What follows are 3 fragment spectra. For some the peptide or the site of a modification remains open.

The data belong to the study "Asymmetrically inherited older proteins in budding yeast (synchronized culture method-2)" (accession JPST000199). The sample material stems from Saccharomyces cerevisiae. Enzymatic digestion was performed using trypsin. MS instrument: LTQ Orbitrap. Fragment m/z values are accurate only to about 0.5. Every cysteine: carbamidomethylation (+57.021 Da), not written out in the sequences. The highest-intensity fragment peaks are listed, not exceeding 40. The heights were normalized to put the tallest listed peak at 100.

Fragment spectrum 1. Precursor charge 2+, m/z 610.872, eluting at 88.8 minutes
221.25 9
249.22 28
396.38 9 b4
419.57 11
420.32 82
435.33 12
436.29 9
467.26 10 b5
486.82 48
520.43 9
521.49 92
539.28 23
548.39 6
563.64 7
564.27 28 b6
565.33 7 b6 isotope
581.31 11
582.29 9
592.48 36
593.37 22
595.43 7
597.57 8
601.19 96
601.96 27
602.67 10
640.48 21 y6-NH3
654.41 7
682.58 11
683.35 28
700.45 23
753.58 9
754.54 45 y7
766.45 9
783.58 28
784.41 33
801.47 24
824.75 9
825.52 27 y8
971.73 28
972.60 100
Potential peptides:
1) LGPKAPNPLSVK 35%

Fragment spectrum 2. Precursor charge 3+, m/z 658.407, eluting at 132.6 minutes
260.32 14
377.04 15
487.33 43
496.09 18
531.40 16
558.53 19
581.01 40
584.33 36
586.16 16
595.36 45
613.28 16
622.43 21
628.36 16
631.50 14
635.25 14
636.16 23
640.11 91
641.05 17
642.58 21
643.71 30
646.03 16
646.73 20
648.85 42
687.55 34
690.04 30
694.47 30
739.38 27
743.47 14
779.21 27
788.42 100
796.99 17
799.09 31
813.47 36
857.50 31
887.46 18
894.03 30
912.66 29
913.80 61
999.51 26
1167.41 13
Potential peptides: not identified

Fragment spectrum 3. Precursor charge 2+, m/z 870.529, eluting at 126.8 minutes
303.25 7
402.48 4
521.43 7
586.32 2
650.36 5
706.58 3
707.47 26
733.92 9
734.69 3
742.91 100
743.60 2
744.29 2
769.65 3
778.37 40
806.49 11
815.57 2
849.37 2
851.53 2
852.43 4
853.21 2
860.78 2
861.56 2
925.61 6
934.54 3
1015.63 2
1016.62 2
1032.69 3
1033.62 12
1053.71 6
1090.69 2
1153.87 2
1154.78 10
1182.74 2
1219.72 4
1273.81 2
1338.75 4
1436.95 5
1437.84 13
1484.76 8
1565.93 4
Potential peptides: no confident match